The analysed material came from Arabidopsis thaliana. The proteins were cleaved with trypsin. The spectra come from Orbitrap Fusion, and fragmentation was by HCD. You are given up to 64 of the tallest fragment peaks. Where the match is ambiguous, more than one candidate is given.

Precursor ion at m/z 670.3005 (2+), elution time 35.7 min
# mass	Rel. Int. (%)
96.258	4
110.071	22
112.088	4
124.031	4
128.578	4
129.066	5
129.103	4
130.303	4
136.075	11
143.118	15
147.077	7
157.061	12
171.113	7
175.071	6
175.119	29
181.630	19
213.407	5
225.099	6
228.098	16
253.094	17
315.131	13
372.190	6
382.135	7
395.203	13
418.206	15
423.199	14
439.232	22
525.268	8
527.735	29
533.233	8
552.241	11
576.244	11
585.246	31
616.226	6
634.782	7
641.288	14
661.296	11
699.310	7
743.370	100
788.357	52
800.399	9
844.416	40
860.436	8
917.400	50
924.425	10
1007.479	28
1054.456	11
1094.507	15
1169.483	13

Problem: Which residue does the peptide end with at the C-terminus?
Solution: Arginine (R)

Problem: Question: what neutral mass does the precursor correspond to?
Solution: 1338.586 Da, i.e. (m/z − 1.00728) × 2.

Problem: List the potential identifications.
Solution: AVDHEFSDYTR
Chance of being right: 99%
Lower-ranked matches: -

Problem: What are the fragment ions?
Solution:
- y1, 175.119
- y3, 439.232
- y5, 641.288
- y6, 788.357
- y7, 917.400
- y8, 1054.456
- y8++, 527.735
- y9, 1169.483
- y9++, 585.246
- y10++, 634.782
- b2, 171.113
- b4, 423.199
- b5, 552.241
- b6, 699.310
- y9-H2O++, 576.244
- a2, 143.118
- a4, 395.203
- precursor-H2O++, 661.296
- internal DH-CO, 225.099
- internal DH, 253.094
- internal DHE, 382.135
- Imm-H, 110.071
- Imm-R-NH3, 112.088
- Imm-Y, 136.075

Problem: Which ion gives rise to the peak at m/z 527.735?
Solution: The peak at m/z 527.735 is y8++: the last 8 residues (HEFSDYTR), charge 2+.

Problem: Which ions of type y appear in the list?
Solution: y1, y3, y5, y6, y7, y8, y9 and y10.

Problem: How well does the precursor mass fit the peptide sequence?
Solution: theoretical_mz=670.2993; error=+1.8 ppm.

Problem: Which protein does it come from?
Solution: Probable inactive ATP-dependent zinc metalloprotease FTSHI 5, chloroplastic (FTSHI5, F4J3N2), residues 162 to 172; the same sequence is also encoded elsewhere (other genes: 4).